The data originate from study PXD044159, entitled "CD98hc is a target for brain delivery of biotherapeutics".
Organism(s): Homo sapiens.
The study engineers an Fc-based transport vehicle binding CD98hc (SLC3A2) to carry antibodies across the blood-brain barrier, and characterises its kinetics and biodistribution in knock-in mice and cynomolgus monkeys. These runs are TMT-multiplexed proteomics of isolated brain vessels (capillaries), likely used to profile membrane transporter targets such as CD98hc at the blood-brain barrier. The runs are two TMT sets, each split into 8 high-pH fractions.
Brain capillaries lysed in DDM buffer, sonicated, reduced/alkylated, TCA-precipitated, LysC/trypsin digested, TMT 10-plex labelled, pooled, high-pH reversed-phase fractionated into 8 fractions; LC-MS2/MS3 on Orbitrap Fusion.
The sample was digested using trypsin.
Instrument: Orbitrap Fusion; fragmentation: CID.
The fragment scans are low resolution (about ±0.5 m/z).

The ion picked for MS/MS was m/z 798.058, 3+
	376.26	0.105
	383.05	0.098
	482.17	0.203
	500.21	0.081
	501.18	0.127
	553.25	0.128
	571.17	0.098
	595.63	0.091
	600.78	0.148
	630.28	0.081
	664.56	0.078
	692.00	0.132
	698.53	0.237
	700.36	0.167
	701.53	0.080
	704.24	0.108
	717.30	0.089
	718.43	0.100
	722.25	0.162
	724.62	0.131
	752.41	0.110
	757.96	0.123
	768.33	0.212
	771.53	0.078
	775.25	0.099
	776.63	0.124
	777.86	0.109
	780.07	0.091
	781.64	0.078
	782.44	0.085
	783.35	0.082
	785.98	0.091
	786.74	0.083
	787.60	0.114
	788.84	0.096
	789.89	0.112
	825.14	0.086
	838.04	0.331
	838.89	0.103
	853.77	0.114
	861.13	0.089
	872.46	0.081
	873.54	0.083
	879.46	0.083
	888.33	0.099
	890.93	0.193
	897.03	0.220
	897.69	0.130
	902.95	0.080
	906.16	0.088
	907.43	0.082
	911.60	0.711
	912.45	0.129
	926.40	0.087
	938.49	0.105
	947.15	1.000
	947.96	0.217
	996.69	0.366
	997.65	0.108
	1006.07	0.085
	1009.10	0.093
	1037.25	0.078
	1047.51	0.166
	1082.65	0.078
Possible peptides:
* DLATVAFC(cam)DAQSTQEIHEK(tmt) | 0.99
Chemical formula: C99[13C]4H163N26[15N]O36S; Calculated monoisotopic mass: 2391.1579 Da; Intensity explained: 35%; Protein match: C-terminal-binding protein 2 (CTBP2, P56545); Order taken from the database: D1-L2, A3-T4, D9-E18
Matched peaks:
	376.26	0.105 = y(1)
	383.05	0.098 = ?
	482.17	0.203 = ?
	500.21	0.081 = b(5)
	501.18	0.127 = ?
	553.25	0.128 = ?
	571.17	0.098 = b(6)
	595.63	0.091 = ?
	600.78	0.148 = ?
	630.28	0.081 = ?
	664.56	0.078 = ?
	692.00	0.132 = ?
	698.53	0.237 = ?
	700.36	0.167 = y(10)++ or b(7)-H2O
	701.53	0.080 = ?
	704.24	0.108 = ?
	717.30	0.089 = ?
	718.43	0.100 = b(7)
	722.25	0.162 = ?
	724.62	0.131 = ?
	752.41	0.110 = ?
	757.96	0.123 = y(11)++
	768.33	0.212 = ?
	771.53	0.078 = ?
	775.25	0.099 = ?
	776.63	0.124 = ?
	777.86	0.109 = ?
	780.07	0.091 = ?
	781.64	0.078 = ?
	782.44	0.085 = ?
	783.35	0.082 = ?
	785.98	0.091 = ?
	786.74	0.083 = ?
	787.60	0.114 = ?
	788.84	0.096 = ?
	789.89	0.112 = ?
	825.14	0.086 = ?
	838.04	0.331 = y(12)++
	838.89	0.103 = ?
	853.77	0.114 = ?
	861.13	0.089 = ?
	872.46	0.081 = ?
	873.54	0.083 = ?
	879.46	0.083 = ?
	888.33	0.099 = ?
	890.93	0.193 = ?
	897.03	0.220 = ?
	897.69	0.130 = ?
	902.95	0.080 = ?
	906.16	0.088 = ?
	907.43	0.082 = ?
	911.60	0.711 = y(13)++
	912.45	0.129 = ?
	926.40	0.087 = ?
	938.49	0.105 = ?
	947.15	1.000 = y(14)++
	947.96	0.217 = ?
	996.69	0.366 = y(15)++
	997.65	0.108 = ?
	1006.07	0.085 = ?
	1009.10	0.093 = b(18)++
	1037.25	0.078 = ?
	1047.51	0.166 = ?
	1082.65	0.078 = y(17)++